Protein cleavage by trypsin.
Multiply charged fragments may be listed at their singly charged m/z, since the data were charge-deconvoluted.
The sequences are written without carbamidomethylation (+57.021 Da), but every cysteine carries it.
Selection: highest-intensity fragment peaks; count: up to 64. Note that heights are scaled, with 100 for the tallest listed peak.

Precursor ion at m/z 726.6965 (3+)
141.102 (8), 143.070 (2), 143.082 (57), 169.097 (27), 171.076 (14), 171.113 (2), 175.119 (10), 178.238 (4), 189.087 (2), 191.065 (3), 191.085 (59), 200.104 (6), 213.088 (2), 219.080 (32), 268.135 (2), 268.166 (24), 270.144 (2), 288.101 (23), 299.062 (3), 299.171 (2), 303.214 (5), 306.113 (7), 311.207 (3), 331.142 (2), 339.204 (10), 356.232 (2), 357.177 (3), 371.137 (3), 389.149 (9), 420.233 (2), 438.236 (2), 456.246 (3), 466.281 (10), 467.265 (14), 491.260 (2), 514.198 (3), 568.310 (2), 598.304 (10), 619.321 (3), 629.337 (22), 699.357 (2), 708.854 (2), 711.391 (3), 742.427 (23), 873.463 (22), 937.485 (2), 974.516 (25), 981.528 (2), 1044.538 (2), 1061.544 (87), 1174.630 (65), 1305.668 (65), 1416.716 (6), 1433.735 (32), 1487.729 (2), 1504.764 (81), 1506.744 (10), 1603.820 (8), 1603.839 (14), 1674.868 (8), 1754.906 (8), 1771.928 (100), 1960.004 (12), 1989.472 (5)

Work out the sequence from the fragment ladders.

The precursor's neutral mass is 2177.068 Da, given m/z 726.6965 and charge 3+.

y series, reading in from the C-terminus, initial value water plus a proton (19.018):
y1 175.119: +156.101 = R
y2 303.214: +128.095 = K
y3 466.281: +163.067 = Y
y4 629.337: +163.056 = Y
y5 742.427: +113.090 = L/I
y6 873.463: +131.036 = M
y7 974.516: +101.053 = T
y8 1061.544: +87.028 = S
y9 1174.630: +113.086 = L/I
y10 1305.668: +131.038 = M
y11 1433.735: +128.067 = Q
y12 1504.764: +71.029 = A
y13 1603.839: +99.075 = V
y14 1674.868: +71.029 = A
y15 1771.928: +97.060 = P
y17 1960.004: +188.076 = a gap that fits G + M, or S + T (order open)
Spacing between the final y ion and MH+: 218.07 = a gap that fits A + M(+15.99), or M + S (order open)

The b series is read from the N-terminus and starts from a proton (1.007):
b2 219.080: +218.073 = a gap that fits A + M(+15.99), or M + S (order open)
b3 306.113: +87.033 = S

Given the precursor mass, the b ion at 306.113 and the y ion at 1771.928 break bonds that are 101.04 apart: T

What the steps support is [218.073]STPAVAQMLSTMLYYKR; they leave the rest open. L is written for L/I.

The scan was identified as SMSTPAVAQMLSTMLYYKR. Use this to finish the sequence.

SM accounts for the 218.073 gap (calc. 218.073).
The whole peptide comes to 2177.068 Da, against 2177.068 measured.

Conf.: 99%
Matched peaks: 141.102 = PA-CO internal; 169.097 = PA internal; 171.076 = ST-H2O internal; 171.113 = AV internal; 175.119 = y1+; 189.087 = ST internal; 191.085 = a2+; 200.104 = AQ internal; 219.080 = b2+; 268.166 = PAV internal; 270.144 = TPA internal; 288.101 = b3-H2O+; 299.171 = VAQ internal; 303.214 = y2+; 306.113 = b3+; 331.142 = AQM internal; 339.204 = PAVA internal; 357.177 = STPA internal; 389.149 = b4-H2O+; 466.281 = y3+; 467.265 = PAVAQ internal; 568.310 = LYYK internal; 598.304 = PAVAQM internal; 629.337 = y4+; 708.854 = y11-NH3++; 742.427 = y5+; 873.463 = y6+; 974.516 = y7+; 1061.544 = y8+; 1174.630 = y9+; 1305.668 = y10+; 1416.716 = y11-NH3+; 1433.735 = y11+; 1487.729 = y12-NH3+; 1504.764 = y12+; 1603.839 = y13+; 1674.868 = y14+; 1754.906 = y15-NH3+; 1771.928 = y15+; 1960.004 = y17+